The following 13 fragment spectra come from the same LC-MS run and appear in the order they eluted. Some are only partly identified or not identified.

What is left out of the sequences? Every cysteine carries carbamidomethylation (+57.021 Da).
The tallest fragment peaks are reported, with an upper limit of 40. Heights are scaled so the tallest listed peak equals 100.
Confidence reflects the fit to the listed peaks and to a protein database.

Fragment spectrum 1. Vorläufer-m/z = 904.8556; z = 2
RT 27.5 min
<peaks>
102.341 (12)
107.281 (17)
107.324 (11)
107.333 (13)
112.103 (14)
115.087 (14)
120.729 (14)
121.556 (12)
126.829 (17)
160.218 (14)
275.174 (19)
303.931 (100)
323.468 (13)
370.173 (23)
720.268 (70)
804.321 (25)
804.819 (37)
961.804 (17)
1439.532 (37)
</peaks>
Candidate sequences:
  GGSPAPACESCNCADQK	60%
Annotation:
<peaks>
102.341 (12) "?"
107.281 (17) "?"
107.324 (11) "?"
107.333 (13) "?"
112.103 (14) "?"
115.087 (14) "?"
120.729 (14) "?"
121.556 (12) "?"
126.829 (17) "?"
160.218 (14) "?"
275.174 (19) "y2"
303.931 (100) "?"
323.468 (13) "?"
370.173 (23) "b5"
720.268 (70) "y12^2"
804.321 (25) "y14^2"
804.819 (37) "y14^2 13C"
961.804 (17) "?"
1439.532 (37) "y12"
</peaks>

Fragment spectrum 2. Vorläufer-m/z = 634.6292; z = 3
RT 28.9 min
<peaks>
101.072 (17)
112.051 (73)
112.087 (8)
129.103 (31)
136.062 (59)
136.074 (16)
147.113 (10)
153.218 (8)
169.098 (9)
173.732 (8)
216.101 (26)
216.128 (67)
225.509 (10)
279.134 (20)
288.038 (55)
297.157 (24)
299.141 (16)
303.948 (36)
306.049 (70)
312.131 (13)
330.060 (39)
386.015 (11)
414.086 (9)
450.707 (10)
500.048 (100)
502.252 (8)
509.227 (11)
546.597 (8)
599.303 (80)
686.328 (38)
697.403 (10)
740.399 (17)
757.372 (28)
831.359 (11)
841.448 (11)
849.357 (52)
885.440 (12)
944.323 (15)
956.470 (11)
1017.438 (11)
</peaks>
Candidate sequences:
  KSSQDSDTPAQASPPEEK	90%
Protein match: Rho GTPase-activating protein 27 (Arhgap27, A2AB59)
Residues: 457-474
Order not shown by the fragments: K1-T8, P15-E17
Annotation:
<peaks>
101.072 (17) "imm(Q)"
112.051 (73) "?"
112.087 (8) "?"
129.103 (31) "y1-18"
136.062 (59) "?"
136.074 (16) "?"
147.113 (10) "y1"
153.218 (8) "?"
169.098 (9) "?"
173.732 (8) "?"
216.101 (26) "?"
216.128 (67) "?"
225.509 (10) "?"
279.134 (20) "?"
288.038 (55) "?"
297.157 (24) "PAQ internal"
299.141 (16) "?"
303.948 (36) "?"
306.049 (70) "?"
312.131 (13) "?"
330.060 (39) "?"
386.015 (11) "?"
414.086 (9) "?"
450.707 (10) "?"
500.048 (100) "?"
502.252 (8) "y4"
509.227 (11) "b10^2"
546.597 (8) "?"
599.303 (80) "y5"
686.328 (38) "y6"
697.403 (10) "?"
740.399 (17) "?"
757.372 (28) "y7"
831.359 (11) "b8-18"
841.448 (11) "?"
849.357 (52) "b8"
885.440 (12) "y8"
944.323 (15) "?"
956.470 (11) "y9"
1017.438 (11) "b10"
</peaks>

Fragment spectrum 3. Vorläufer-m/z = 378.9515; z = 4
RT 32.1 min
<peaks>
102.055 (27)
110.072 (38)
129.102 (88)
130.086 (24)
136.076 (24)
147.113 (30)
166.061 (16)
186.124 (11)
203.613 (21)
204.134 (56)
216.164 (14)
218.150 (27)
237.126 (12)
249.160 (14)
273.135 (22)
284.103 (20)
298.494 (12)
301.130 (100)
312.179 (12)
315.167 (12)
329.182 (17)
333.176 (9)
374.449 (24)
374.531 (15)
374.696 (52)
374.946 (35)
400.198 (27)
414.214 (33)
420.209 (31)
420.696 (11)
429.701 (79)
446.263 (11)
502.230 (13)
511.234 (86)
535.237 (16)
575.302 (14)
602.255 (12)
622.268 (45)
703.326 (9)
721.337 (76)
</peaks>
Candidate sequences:
  QKGHDMKIEVEAK	90%
Protein match: Pregnancy zone protein (Pzp, Q61838)
Residues: 312-324
Order not shown by the fragments: Q1-I8, V10-E11
Annotation:
<peaks>
102.055 (27) "imm(E)"
110.072 (38) "imm(H)"
129.102 (88) "y1-18"
130.086 (24) "y1-17"
136.076 (24) "?"
147.113 (30) "y1"
166.061 (16) "?"
186.124 (11) "?"
203.613 (21) "?"
204.134 (56) "?"
216.164 (14) "?"
218.150 (27) "y2"
237.126 (12) "?"
249.160 (14) "?"
273.135 (22) "?"
284.103 (20) "?"
298.494 (12) "?"
301.130 (100) "?"
312.179 (12) "?"
315.167 (12) "?"
329.182 (17) "y3-18"
333.176 (9) "?"
374.449 (24) "prec-18^4"
374.531 (15) "?"
374.696 (52) "prec-17^4"
374.946 (35) "prec-17^4 13C"
400.198 (27) "?"
414.214 (33) "?"
420.209 (31) "?"
420.696 (11) "?"
429.701 (79) "?"
446.263 (11) "y4"
502.230 (13) "?"
511.234 (86) "?"
535.237 (16) "?"
575.302 (14) "y5"
602.255 (12) "?"
622.268 (45) "?"
703.326 (9) "?"
721.337 (76) "?"
</peaks>
Further peaks fit a co-eluting peptide: LYHVSDSEGK/3 at m/z 378.85, with y2 = 204.134; y3 = 333.176; b3 = 414.214; y4 = 420.209; y5 = 535.237; y6 = 622.268; y7 = 721.337

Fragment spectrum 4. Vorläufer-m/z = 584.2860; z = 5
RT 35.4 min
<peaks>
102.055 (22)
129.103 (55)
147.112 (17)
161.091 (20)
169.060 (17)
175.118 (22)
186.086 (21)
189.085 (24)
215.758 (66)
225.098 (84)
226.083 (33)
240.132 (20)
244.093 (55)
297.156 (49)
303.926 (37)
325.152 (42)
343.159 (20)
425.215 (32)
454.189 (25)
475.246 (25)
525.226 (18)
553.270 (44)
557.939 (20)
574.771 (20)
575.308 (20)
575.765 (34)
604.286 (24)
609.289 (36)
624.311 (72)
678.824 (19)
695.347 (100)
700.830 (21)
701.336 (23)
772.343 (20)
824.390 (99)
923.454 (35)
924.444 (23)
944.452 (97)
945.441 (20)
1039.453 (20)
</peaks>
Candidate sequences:
  TSLARPVAEKEEGEKESEAGNTEEAQK	60%
Annotation:
<peaks>
102.055 (22) "imm(E)"
129.103 (55) "y1-18"
147.112 (17) "y1"
161.091 (20) "a2"
169.060 (17) "?"
175.118 (22) "?"
186.086 (21) "?"
189.085 (24) "b2"
215.758 (66) "?"
225.098 (84) "?"
226.083 (33) "?"
240.132 (20) "?"
244.093 (55) "?"
297.156 (49) "?"
303.926 (37) "?"
325.152 (42) "?"
343.159 (20) "?"
425.215 (32) "?"
454.189 (25) "?"
475.246 (25) "y4"
525.226 (18) "?"
553.270 (44) "?"
557.939 (20) "?"
574.771 (20) "?"
575.308 (20) "?"
575.765 (34) "?"
604.286 (24) "y5"
609.289 (36) "?"
624.311 (72) "?"
678.824 (19) "?"
695.347 (100) "?"
700.830 (21) "?"
701.336 (23) "?"
772.343 (20) "?"
824.390 (99) "?"
923.454 (35) "?"
924.444 (23) "b26^3"
944.452 (97) "?"
945.441 (20) "?"
1039.453 (20) "?"
</peaks>

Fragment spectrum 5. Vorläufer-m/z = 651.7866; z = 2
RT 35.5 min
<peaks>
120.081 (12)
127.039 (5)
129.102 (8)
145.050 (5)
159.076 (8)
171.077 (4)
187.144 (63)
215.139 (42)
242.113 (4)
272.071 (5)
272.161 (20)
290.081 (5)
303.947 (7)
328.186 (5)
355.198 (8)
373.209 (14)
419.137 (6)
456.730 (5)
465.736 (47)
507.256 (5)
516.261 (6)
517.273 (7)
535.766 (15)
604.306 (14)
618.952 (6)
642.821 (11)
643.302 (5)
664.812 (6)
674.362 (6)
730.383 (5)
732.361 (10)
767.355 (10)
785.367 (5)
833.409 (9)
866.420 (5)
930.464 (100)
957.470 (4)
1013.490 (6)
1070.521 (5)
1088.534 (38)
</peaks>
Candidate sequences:
  ECFVCTACKK	90%
Protein match: Four and a half LIM domains protein 2 (Fhl2, O70433)
Residues: 184-193
Order not shown by the fragments: E1-C2, C5-K10
Annotation:
<peaks>
120.081 (12) "imm(F)"
127.039 (5) "?"
129.102 (8) "y1-18"
145.050 (5) "?"
159.076 (8) "?"
171.077 (4) "?"
187.144 (63) "?"
215.139 (42) "?"
242.113 (4) "?"
272.071 (5) "b2-18"
272.161 (20) "?"
290.081 (5) "b2"
303.947 (7) "?"
328.186 (5) "?"
355.198 (8) "?"
373.209 (14) "?"
419.137 (6) "b3-18"
456.730 (5) "?"
465.736 (47) "?"
507.256 (5) "y8^2"
516.261 (6) "?"
517.273 (7) "?"
535.766 (15) "?"
604.306 (14) "?"
618.952 (6) "?"
642.821 (11) "?"
643.302 (5) "?"
664.812 (6) "?"
674.362 (6) "?"
730.383 (5) "?"
732.361 (10) "?"
767.355 (10) "y6"
785.367 (5) "?"
833.409 (9) "?"
866.420 (5) "y7"
930.464 (100) "?"
957.470 (4) "?"
1013.490 (6) "y8"
1070.521 (5) "?"
1088.534 (38) "?"
</peaks>
Further peaks fit a co-eluting peptide: TLGTPTQSGSTPR/2 at m/z 651.84, with b2 = 215.139; b3 = 272.161; b4 = 373.209; y5 = 517.273; y6 = 604.306; y7 = 732.361; y8 = 833.409; y9 = 930.464; y11 = 1088.534

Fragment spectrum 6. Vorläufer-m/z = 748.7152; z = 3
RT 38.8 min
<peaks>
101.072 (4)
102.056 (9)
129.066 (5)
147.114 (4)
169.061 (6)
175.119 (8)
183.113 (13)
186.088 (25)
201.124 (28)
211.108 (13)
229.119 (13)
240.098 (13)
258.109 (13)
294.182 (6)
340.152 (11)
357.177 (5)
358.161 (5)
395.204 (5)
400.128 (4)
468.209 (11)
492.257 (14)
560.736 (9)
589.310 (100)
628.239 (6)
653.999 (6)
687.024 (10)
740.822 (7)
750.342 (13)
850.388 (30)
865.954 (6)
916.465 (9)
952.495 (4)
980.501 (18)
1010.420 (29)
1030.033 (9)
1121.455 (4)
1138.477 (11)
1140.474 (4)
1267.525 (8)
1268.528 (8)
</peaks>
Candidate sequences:
  GQVGATGNEKRPESQGSAPVFK	90%
Protein match: Myosin light chain kinase, smooth muscle (Mylk, Q6PDN3)
Residues: 1102-1123
Order not shown by the fragments: G1-Q2, G4-A5, G7-V20
Annotation:
<peaks>
101.072 (4) "imm(Q)"
102.056 (9) "imm(E)"
129.066 (5) "?"
147.114 (4) "y1"
169.061 (6) "b2-17"
175.119 (8) "?"
183.113 (13) "?"
186.088 (25) "b2"
201.124 (28) "?"
211.108 (13) "?"
229.119 (13) "?"
240.098 (13) "?"
258.109 (13) "?"
294.182 (6) "y2"
340.152 (11) "?"
357.177 (5) "?"
358.161 (5) "?"
395.204 (5) "b5-18"
400.128 (4) "?"
468.209 (11) "?"
492.257 (14) "?"
560.736 (9) "?"
589.310 (100) "b12-18^2"
628.239 (6) "?"
653.999 (6) "y19^3"
687.024 (10) "y20^3"
740.822 (7) "?"
750.342 (13) "?"
850.388 (30) "?"
865.954 (6) "y16^2"
916.465 (9) "y17^2"
952.495 (4) "?"
980.501 (18) "y19^2"
1010.420 (29) "?"
1030.033 (9) "y20^2"
1121.455 (4) "?"
1138.477 (11) "?"
1140.474 (4) "?"
1267.525 (8) "?"
1268.528 (8) "?"
</peaks>
Further peaks fit a co-eluting peptide: EVEQCTCPPGYR/2 at m/z 748.32, with y1 = 175.119; b2 = 229.119; b3 = 358.161; y4 = 492.257; y7 = 850.388; y8 = 1010.420; y9 = 1138.477; y10 = 1267.525

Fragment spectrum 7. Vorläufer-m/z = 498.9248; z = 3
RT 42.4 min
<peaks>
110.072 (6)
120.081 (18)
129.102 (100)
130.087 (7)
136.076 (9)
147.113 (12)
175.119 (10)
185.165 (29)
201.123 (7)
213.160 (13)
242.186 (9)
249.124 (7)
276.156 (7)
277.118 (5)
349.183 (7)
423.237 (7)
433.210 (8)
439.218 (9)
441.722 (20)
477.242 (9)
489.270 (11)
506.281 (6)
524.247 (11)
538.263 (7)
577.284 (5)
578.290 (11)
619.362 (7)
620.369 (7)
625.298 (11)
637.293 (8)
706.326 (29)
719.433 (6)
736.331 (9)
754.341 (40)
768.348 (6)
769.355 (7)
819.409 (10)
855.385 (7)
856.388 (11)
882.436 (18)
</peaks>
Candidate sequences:
  KLQPTDSFTQSSR	90%
Protein match: Phenazine biosynthesis-like domain-containing protein 1 (Pbld1, Q9DCG6)
Residues: 52-64
Order not shown by the fragments: K1-L2, Q3-F8
Annotation:
<peaks>
110.072 (6) "?"
120.081 (18) "imm(F)"
129.102 (100) "?"
130.087 (7) "?"
136.076 (9) "?"
147.113 (12) "?"
175.119 (10) "y1"
185.165 (29) "?"
201.123 (7) "?"
213.160 (13) "?"
242.186 (9) "b2"
249.124 (7) "?"
276.156 (7) "?"
277.118 (5) "?"
349.183 (7) "y3"
423.237 (7) "?"
433.210 (8) "?"
439.218 (9) "?"
441.722 (20) "?"
477.242 (9) "y4"
489.270 (11) "?"
506.281 (6) "?"
524.247 (11) "?"
538.263 (7) "?"
577.284 (5) "?"
578.290 (11) "y5"
619.362 (7) "?"
620.369 (7) "?"
625.298 (11) "?"
637.293 (8) "?"
706.326 (29) "?"
719.433 (6) "?"
736.331 (9) "?"
754.341 (40) "?"
768.348 (6) "?"
769.355 (7) "?"
819.409 (10) "?"
855.385 (7) "?"
856.388 (11) "?"
882.436 (18) "?"
</peaks>
Further peaks fit a co-eluting peptide: KEEHLSTEDFTR/3 at m/z 497.91, with y3 = 423.237; b4 = 524.247; y4 = 538.263; y6 = 768.348; y7 = 855.385

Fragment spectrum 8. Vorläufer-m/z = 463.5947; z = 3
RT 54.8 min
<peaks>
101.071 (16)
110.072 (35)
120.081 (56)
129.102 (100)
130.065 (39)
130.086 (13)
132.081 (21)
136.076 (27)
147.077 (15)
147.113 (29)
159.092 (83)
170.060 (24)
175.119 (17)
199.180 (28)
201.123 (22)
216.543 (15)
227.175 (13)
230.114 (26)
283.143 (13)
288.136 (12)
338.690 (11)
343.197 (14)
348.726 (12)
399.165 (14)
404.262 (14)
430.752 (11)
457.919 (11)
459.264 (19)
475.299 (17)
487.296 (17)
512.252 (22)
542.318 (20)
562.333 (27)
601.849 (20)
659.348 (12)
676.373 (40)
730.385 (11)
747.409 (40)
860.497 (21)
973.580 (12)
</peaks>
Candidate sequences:
  WTQLLANSATRK	99%
Protein match: Spectrin alpha chain, non-erythrocytic 1 (Sptan1, P16546)
Residues: 2065-2076
Order not shown by the fragments: T10-R11
Annotation:
<peaks>
101.071 (16) "imm(Q)"
110.072 (35) "?"
120.081 (56) "?"
129.102 (100) "y1-18"
130.065 (39) "?"
130.086 (13) "y1-17"
132.081 (21) "?"
136.076 (27) "?"
147.077 (15) "?"
147.113 (29) "y1"
159.092 (83) "imm(W)"
170.060 (24) "?"
175.119 (17) "?"
199.180 (28) "LL-28 internal"
201.123 (22) "?"
216.543 (15) "?"
227.175 (13) "LL internal"
230.114 (26) "TQ internal"
283.143 (13) "?"
288.136 (12) "b2"
338.690 (11) "y6^2"
343.197 (14) "TQL internal"
348.726 (12) "?"
399.165 (14) "b3-17"
404.262 (14) "y3"
430.752 (11) "y8^2"
457.919 (11) "prec-17^3"
459.264 (19) "?"
475.299 (17) "y4"
487.296 (17) "y9^2"
512.252 (22) "b4-17"
542.318 (20) "y10-18^2"
562.333 (27) "y5"
601.849 (20) "y11^2"
659.348 (12) "y6-17"
676.373 (40) "y6"
730.385 (11) "y7-17"
747.409 (40) "y7"
860.497 (21) "y8"
973.580 (12) "y9"
</peaks>

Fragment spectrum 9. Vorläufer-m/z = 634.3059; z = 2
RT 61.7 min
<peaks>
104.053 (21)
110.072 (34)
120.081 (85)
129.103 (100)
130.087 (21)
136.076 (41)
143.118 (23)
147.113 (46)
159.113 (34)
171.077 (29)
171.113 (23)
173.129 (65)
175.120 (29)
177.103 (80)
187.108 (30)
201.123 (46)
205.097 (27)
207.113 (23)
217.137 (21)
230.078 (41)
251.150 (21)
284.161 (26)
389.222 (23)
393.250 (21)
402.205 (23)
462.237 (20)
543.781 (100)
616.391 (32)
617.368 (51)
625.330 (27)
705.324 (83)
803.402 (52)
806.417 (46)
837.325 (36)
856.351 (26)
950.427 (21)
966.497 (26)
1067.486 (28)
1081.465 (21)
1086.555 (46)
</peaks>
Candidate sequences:
  SLSFQPENSMK	90%
Protein match: Vitamin D3 receptor (Vdr, P48281)
Residues: 398-408
Order not shown by the fragments: S1-L2, S3-Q5, P6-M10
Annotation:
<peaks>
104.053 (21) "imm(M)"
110.072 (34) "?"
120.081 (85) "imm(F)"
129.103 (100) "y1-18"
130.087 (21) "y1-17"
136.076 (41) "?"
143.118 (23) "?"
147.113 (46) "y1"
159.113 (34) "?"
171.077 (29) "?"
171.113 (23) "?"
173.129 (65) "a2"
175.120 (29) "?"
177.103 (80) "?"
187.108 (30) "?"
201.123 (46) "b2"
205.097 (27) "?"
207.113 (23) "?"
217.137 (21) "?"
230.078 (41) "?"
251.150 (21) "?"
284.161 (26) "?"
389.222 (23) "?"
393.250 (21) "?"
402.205 (23) "?"
462.237 (20) "?"
543.781 (100) "?"
616.391 (32) "?"
617.368 (51) "?"
625.330 (27) "?"
705.324 (83) "y6"
803.402 (52) "?"
806.417 (46) "?"
837.325 (36) "?"
856.351 (26) "?"
950.427 (21) "?"
966.497 (26) "?"
1067.486 (28) "y9"
1081.465 (21) "?"
1086.555 (46) "?"
</peaks>

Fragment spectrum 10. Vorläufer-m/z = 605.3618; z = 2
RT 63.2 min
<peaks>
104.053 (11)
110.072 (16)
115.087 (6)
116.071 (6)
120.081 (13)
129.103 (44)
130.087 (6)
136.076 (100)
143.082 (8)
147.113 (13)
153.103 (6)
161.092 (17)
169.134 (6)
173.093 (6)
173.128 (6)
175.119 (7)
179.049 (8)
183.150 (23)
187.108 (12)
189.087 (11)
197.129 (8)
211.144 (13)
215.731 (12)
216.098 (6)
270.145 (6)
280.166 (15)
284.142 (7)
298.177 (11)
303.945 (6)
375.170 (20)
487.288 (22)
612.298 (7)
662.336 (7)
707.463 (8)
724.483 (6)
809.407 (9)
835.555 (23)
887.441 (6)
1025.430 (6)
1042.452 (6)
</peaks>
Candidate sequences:
  RGLPLAVKPVC	90%
Protein match: Dihydropyrimidine dehydrogenase [NADP(+)] (Dpyd, Q8CHR6)
Residues: 1015-1025
Order not shown by the fragments: R1-V7, P9-V10
Annotation:
<peaks>
104.053 (11) "?"
110.072 (16) "?"
115.087 (6) "?"
116.071 (6) "?"
120.081 (13) "?"
129.103 (44) "?"
130.087 (6) "?"
136.076 (100) "?"
143.082 (8) "?"
147.113 (13) "?"
153.103 (6) "?"
161.092 (17) "?"
169.134 (6) "?"
173.093 (6) "?"
173.128 (6) "?"
175.119 (7) "?"
179.049 (8) "y1"
183.150 (23) "?"
187.108 (12) "?"
189.087 (11) "?"
197.129 (8) "?"
211.144 (13) "?"
215.731 (12) "?"
216.098 (6) "?"
270.145 (6) "?"
280.166 (15) "?"
284.142 (7) "?"
298.177 (11) "?"
303.945 (6) "?"
375.170 (20) "y3"
487.288 (22) "?"
612.298 (7) "?"
662.336 (7) "?"
707.463 (8) "b7"
724.483 (6) "?"
809.407 (9) "?"
835.555 (23) "b8"
887.441 (6) "?"
1025.430 (6) "?"
1042.452 (6) "?"
</peaks>

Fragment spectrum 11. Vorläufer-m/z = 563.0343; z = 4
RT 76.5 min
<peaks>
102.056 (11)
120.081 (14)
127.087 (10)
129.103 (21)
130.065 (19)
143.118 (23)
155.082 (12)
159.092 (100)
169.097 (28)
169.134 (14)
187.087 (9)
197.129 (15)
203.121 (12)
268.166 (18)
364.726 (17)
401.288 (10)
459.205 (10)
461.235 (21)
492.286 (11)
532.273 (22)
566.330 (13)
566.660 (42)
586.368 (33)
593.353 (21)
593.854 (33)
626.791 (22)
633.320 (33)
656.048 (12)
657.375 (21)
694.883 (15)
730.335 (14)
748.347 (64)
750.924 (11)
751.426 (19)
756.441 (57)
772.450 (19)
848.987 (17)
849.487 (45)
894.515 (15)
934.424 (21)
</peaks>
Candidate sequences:
  SGNEVHYHVTAGPQWGQLLR	60%
Annotation:
<peaks>
102.056 (11) "imm(E)"
120.081 (14) "?"
127.087 (10) "?"
129.103 (21) "?"
130.065 (19) "?"
143.118 (23) "?"
155.082 (12) "?"
159.092 (100) "imm(W)"
169.097 (28) "?"
169.134 (14) "?"
187.087 (9) "?"
197.129 (15) "?"
203.121 (12) "?"
268.166 (18) "?"
364.726 (17) "?"
401.288 (10) "y3"
459.205 (10) "?"
461.235 (21) "?"
492.286 (11) "?"
532.273 (22) "?"
566.330 (13) "?"
566.660 (42) "?"
586.368 (33) "y5"
593.353 (21) "?"
593.854 (33) "?"
626.791 (22) "b12^2"
633.320 (33) "?"
656.048 (12) "?"
657.375 (21) "?"
694.883 (15) "?"
730.335 (14) "b14-18^2"
748.347 (64) "?"
750.924 (11) "?"
751.426 (19) "?"
756.441 (57) "?"
772.450 (19) "y6"
848.987 (17) "?"
849.487 (45) "?"
894.515 (15) "?"
934.424 (21) "?"
</peaks>
Further peaks fit a co-eluting peptide: GPIKFNVWDTAGQEK/3 at m/z 563.96, with b2 = 155.082; b3 = 268.166; y4 = 461.235; y5 = 532.273; y6 = 633.320; b6 = 657.375; y7 = 748.347; b7 = 756.441; y8 = 934.424

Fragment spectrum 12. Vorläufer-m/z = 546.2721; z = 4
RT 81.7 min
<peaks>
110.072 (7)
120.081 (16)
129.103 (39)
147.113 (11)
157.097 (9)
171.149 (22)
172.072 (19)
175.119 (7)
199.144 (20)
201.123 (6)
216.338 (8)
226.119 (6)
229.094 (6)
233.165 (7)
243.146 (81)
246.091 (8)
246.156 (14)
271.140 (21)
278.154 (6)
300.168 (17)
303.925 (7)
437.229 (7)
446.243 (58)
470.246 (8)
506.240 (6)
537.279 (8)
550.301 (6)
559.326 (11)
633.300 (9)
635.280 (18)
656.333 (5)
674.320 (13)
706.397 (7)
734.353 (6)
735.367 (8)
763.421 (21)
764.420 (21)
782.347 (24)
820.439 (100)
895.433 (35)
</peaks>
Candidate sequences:
  LHWPTSLPSGDTFSSVGTHR	60%
Annotation:
<peaks>
110.072 (7) "imm(H)"
120.081 (16) "imm(F)"
129.103 (39) "?"
147.113 (11) "?"
157.097 (9) "?"
171.149 (22) "?"
172.072 (19) "?"
175.119 (7) "y1"
199.144 (20) "?"
201.123 (6) "?"
216.338 (8) "?"
226.119 (6) "?"
229.094 (6) "?"
233.165 (7) "?"
243.146 (81) "?"
246.091 (8) "?"
246.156 (14) "?"
271.140 (21) "?"
278.154 (6) "?"
300.168 (17) "?"
303.925 (7) "?"
437.229 (7) "b3"
446.243 (58) "?"
470.246 (8) "y4"
506.240 (6) "?"
537.279 (8) "?"
550.301 (6) "?"
559.326 (11) "?"
633.300 (9) "?"
635.280 (18) "?"
656.333 (5) "?"
674.320 (13) "y13^2"
706.397 (7) "?"
734.353 (6) "?"
735.367 (8) "?"
763.421 (21) "?"
764.420 (21) "?"
782.347 (24) "?"
820.439 (100) "?"
895.433 (35) "?"
</peaks>

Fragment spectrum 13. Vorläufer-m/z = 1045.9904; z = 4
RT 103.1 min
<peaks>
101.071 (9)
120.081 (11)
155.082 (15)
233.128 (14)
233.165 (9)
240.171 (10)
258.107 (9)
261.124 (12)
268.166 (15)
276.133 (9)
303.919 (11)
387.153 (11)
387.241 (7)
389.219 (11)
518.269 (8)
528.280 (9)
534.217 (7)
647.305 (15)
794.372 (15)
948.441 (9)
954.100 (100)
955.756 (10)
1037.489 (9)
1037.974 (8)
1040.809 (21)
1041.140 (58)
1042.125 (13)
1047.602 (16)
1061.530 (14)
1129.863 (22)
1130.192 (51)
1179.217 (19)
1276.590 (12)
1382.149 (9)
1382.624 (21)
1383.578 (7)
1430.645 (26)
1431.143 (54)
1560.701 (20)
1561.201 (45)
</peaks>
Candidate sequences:
  LFQEEFPGIPYPPDAAVECHRGECQSEGVLFFQGNR	60%
Annotation:
<peaks>
101.071 (9) "imm(Q)"
120.081 (11) "imm(F)"
155.082 (15) "?"
233.128 (14) "?"
233.165 (9) "a2"
240.171 (10) "?"
258.107 (9) "DAA internal"
261.124 (12) "?"
268.166 (15) "PGI internal"
276.133 (9) "?"
303.919 (11) "?"
387.153 (11) "QEE internal"
387.241 (7) "?"
389.219 (11) "b3"
518.269 (8) "b4"
528.280 (9) "PGIPY internal"
534.217 (7) "FQEE internal"
647.305 (15) "b5"
794.372 (15) "b6"
948.441 (9) "b8"
954.100 (100) "y25^3"
955.756 (10) "?"
1037.489 (9) "?"
1037.974 (8) "?"
1040.809 (21) "y27^3"
1041.140 (58) "y27^3 13C"
1042.125 (13) "?"
1047.602 (16) "?"
1061.530 (14) "b9"
1129.863 (22) "y30^3"
1130.192 (51) "y30^3 13C"
1179.217 (19) "?"
1276.590 (12) "?"
1382.149 (9) "?"
1382.624 (21) "?"
1383.578 (7) "?"
1430.645 (26) "y25^2"
1431.143 (54) "y25^2 13C"
1560.701 (20) "y27^2"
1561.201 (45) "y27^2 13C"
</peaks>

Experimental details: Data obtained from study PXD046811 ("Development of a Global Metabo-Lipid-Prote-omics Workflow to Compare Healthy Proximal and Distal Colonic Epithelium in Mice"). Sampled organism(s): Mus musculus. Sample conditions: genotype: wild type; health: healthy. Digestion was done with trypsin. Spectra from Q Exactive HF-X, fragmentation method HCD.